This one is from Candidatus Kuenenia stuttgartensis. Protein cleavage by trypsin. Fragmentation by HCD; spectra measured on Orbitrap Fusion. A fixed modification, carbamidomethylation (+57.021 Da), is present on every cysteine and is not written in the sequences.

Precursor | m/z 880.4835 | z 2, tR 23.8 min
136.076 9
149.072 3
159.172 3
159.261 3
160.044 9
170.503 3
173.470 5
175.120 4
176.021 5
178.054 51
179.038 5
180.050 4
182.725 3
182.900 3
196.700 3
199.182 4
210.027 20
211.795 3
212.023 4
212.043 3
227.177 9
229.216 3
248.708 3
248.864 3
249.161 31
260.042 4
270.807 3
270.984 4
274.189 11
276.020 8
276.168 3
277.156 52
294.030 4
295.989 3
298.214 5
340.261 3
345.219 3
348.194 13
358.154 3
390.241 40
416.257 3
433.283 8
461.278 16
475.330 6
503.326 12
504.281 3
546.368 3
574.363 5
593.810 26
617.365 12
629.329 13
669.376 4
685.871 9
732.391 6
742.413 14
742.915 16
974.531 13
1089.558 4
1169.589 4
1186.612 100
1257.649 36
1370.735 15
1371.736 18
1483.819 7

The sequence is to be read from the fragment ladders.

Converting the precursor at m/z 880.4835 (2+) to neutral mass gives 1758.952 Da.

The y ladder begins at 19.018 (water plus a proton) and is read from the C-terminus:
y1 175.120: +156.102 = R
y2 274.189: +99.069 = V
y4 504.281: +230.092 = possibly E + T, or M + V
y5 617.365: +113.084 = L/I
y6 732.391: +115.026 = D
y8 974.531: +242.140 = possibly E + L/I, or K + N
y9 1089.558: +115.027 = D
y10 1186.612: +97.054 = P
y11 1257.649: +71.037 = A
y12 1370.735: +113.086 = L/I
y13 1483.819: +113.084 = L/I
The gap from the last y ion to the whole peptide (MH+) is 276.14, which corresponds to possibly L/I + Y

b ions read from the N-terminal end; the starting point is a proton (1.007):
b2 277.156: +276.149 = possibly L/I + Y
b3 390.241: +113.085 = L/I
b4 503.326: +113.085 = L/I
b5 574.363: +71.037 = A

The steps fix [276.149]LLAPD[242.140]DL[230.092]VR, where a mass stands for residues that they leave open. Leu and Ile weigh the same, so both are written L.

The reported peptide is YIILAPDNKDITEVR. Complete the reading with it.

YI weighs 276.147, for the gap of 276.149.
NK weighs 242.138, for the gap of 242.140.
TE weighs 230.090, for the gap of 230.092.
Whole peptide: calculated 1758.952 Da, measured 1758.952.

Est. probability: 0.99
Annotated peaks: Y immonium (136.076) | y1 (175.120) | int(II-CO) (199.182) | int(II) (227.177) | a2 (249.161) | y2 (274.189) | b2 (277.156) | int(ILA) (298.214) | int(IIL) (340.261) | b3 (390.241) | a4 (475.330) | b4 (503.326) | y4 (504.281) | a5 (546.368) | b5 (574.363) | y10++ (593.810) | y5 (617.365) | y11++ (629.329) | y12++ (685.871) | y6 (732.391) | y13++ (742.413) | y13++ iso1 (742.915) | y8 (974.531) | y9 (1089.558) | y10-NH3 (1169.589) | y10 (1186.612) | y11 (1257.649) | y12 (1370.735) | y12 iso1 (1371.736) | y13 (1483.819)